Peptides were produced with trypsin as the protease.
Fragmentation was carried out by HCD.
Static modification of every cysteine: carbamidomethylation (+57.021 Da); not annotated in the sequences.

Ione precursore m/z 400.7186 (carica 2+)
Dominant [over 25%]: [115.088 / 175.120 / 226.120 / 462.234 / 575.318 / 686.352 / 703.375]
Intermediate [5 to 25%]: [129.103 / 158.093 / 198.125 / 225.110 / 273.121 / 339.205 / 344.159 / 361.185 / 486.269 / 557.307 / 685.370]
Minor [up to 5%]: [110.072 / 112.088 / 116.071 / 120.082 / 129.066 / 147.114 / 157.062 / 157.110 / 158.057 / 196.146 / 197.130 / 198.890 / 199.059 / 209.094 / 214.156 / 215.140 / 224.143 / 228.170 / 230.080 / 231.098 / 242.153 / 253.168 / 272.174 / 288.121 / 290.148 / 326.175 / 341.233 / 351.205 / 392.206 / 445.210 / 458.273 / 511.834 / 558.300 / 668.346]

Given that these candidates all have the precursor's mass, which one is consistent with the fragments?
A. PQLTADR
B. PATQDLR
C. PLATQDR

A
Totals of matched b and y ions: 8 for A, 2 for B and 3 for C.

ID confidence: 0.99
Fragment matches:
* 575.32 = y5
* 175.12 = y1
* 226.12 = b2
* 686.35 = y6-NH3
* 462.23 = y4
* 703.38 = y6
* 198.13 = a2
* 685.37 = y6-H2O
* 557.31 = y5-H2O
* 361.19 = y3
* 339.21 = b3
* 273.12 = y2-NH3
* 158.09 = y1-NH3
* 344.16 = y3-NH3
* 215.14 = internal LT
* 197.13 = internal LT-H2O
* 290.15 = y2
* 445.21 = y4-NH3
* 288.12 = internal TAD
* 112.09 = R-NH3 immonium
* 242.15 = internal QL
* 214.16 = internal QL-CO
* 157.11 = y1-H2O
* 392.21 = prec-NH3²⁺
* 209.09 = b2-NH3